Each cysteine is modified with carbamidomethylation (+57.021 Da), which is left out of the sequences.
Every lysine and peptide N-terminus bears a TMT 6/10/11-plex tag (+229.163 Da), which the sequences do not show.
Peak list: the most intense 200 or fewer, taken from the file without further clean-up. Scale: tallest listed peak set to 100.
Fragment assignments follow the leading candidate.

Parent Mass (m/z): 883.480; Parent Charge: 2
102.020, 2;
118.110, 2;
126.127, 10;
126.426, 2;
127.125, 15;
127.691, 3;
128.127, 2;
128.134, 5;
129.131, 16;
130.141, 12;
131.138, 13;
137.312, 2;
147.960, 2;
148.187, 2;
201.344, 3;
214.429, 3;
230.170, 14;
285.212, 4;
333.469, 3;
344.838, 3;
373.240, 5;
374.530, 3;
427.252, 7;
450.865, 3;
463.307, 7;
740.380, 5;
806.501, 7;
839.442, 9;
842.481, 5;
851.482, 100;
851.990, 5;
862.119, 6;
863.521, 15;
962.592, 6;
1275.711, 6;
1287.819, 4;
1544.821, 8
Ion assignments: {"126.127": "reporter ion", "127.125": "reporter ion", "128.127": "reporter ion", "128.134": "reporter ion", "129.131": "reporter ion", "130.141": "reporter ion", "131.138": "reporter ion", "230.170": "tag ion", "427.252": "b2-CH4SO", "463.307": "y2", "740.380": "b5-CH4SO", "806.501": "y5", "851.482": "p-CH4SO++", "851.990": "p-CH4SO++ 13C", "863.521": "y6", "962.592": "y7", "1275.711": "y10"}
Candidate sequences:
1. M[Oxidation]NPSEVGPFVSK [fairly confident]
Mods: oxidation on M1
Chemical formula: C73[13C]8H130N16[15N]2O23S
Matched intensity: 76%
Cleavages seen: 5 of 11
From protein: AU RNA binding methylglutaconyl-CoA hydratase (AUH, A0ABI7WWN2)
Taxon: Felis catus
Measured neutral mass: 1764.945 Da

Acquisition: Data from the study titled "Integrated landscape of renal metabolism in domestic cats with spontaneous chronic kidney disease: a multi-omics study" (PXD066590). The biological source of the sample is Felis catus. Sample conditions: material: kidney cortex. The proteins were cleaved with trypsin. Data acquired on Orbitrap Fusion Lumos.